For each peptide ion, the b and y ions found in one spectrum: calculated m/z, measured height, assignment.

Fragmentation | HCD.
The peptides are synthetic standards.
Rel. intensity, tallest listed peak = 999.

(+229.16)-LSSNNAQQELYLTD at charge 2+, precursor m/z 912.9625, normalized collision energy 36
134.045 20 y1
235.092 280 y2
343.254 160 b1
348.177 50 y3
430.286 170 b2
511.240 70 y4
517.318 110 b3
631.361 290 b4
745.404 559 b5
816.441 979 b6
944.500 999 b7
1072.558 220 b8
1201.601 490 b9
1314.685 200 b10
1477.748 30 b11

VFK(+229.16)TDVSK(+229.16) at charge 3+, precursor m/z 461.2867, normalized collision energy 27
247.144 110 b2
281.692 60 y3²⁺
302.705 130 b3²⁺
376.276 370 y1
410.742 150 b5²⁺
463.308 999 y2
562.376 509 y3
568.358 529 y6²⁺
604.402 120 b3
641.892 130 y7²⁺
677.403 200 y4
778.451 60 y5
820.477 100 b5

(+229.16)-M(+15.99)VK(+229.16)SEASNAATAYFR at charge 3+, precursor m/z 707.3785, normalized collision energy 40
175.119 999 y1
322.187 127 y2
377.206 84 b1
417.270 42 b3²⁺
476.274 28 b2
485.251 113 y3
525.307 113 b5²⁺
556.288 253 y4
560.825 28 b6²⁺
657.336 239 y5
661.363 225 b8²⁺
696.881 127 b9²⁺
728.373 267 y6
732.400 113 b10²⁺
782.924 56 b11²⁺
799.410 295 y7
822.931 225 y13²⁺
872.465 366 y14²⁺
899.974 56 b13²⁺
913.453 338 y8
1000.485 352 y9
1071.522 535 y10
1200.564 281 y11
1287.596 422 y12
1743.923 197 y14

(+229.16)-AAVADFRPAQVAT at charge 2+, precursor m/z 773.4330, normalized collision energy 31
191.103 20 y2
301.207 140 b1
372.244 110 b2
480.777 120 b7²⁺
529.303 10 b8²⁺
542.350 80 b4
586.320 70 y6
657.377 929 b5
678.385 130 b11²⁺
742.421 30 y7
804.445 40 b6
889.489 999 y8
960.546 30 b7
1004.516 50 y9
1174.621 70 y11
1245.659 110 y12

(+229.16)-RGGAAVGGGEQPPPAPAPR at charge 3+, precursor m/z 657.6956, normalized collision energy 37
175.119 20 y1
220.634 20 y4²⁺
272.172 40 y2
304.679 100 y6²⁺
321.698 40 b5²⁺
343.209 10 y3
353.206 579 y7²⁺
371.232 60 b6²⁺
386.271 30 b1
399.743 50 b7²⁺
401.732 350 y8²⁺
428.254 70 b8²⁺
440.262 210 y4
456.764 180 b9²⁺
511.299 60 y5
521.286 589 b10²⁺
585.315 889 b11²⁺
608.352 549 y6
633.841 100 b12²⁺
642.388 60 b5
682.368 20 b13²⁺
705.404 769 y7
741.457 60 b6
766.413 20 b15²⁺
798.478 40 b7
802.457 999 y8
855.500 40 b8
898.984 10 b18²⁺
912.521 90 b9
930.516 60 y9
1041.564 370 b10
1059.558 20 y10
1169.622 250 b11
1230.623 30 y13

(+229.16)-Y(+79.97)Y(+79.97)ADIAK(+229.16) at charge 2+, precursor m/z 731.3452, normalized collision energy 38
376.276 999 y1
447.313 719 y2
473.200 470 b1
560.397 959 y3
675.424 230 y4
716.230 150 b2
746.461 180 y5
787.267 120 b3
902.294 869 b4
989.491 120 y6
1015.378 240 b5
1086.415 210 b6

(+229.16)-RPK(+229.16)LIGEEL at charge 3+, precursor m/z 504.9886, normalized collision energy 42
132.102 999 y1
193.639 250 b1²⁺
261.145 50 y2
386.271 519 b1
420.795 120 b3²⁺
477.337 240 b4²⁺
483.324 110 b2
533.879 170 b5²⁺
562.389 260 b6²⁺
564.347 50 y8²⁺
626.911 549 b7²⁺
691.432 110 b8²⁺
1127.687 70 y8

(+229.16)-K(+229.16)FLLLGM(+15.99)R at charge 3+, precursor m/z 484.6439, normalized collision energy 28
175.119 450 y1
294.218 370 b1²⁺
367.752 420 b2²⁺
379.176 50 y3
424.294 809 b3²⁺
480.836 939 b4²⁺
492.260 100 y4
537.378 589 b5²⁺
565.889 999 b6²⁺
587.428 80 b1
605.344 120 y5
639.406 180 b7²⁺
718.428 40 y6
734.497 20 b2
847.581 30 b3
865.496 50 y7
960.665 40 b4
1130.770 20 b6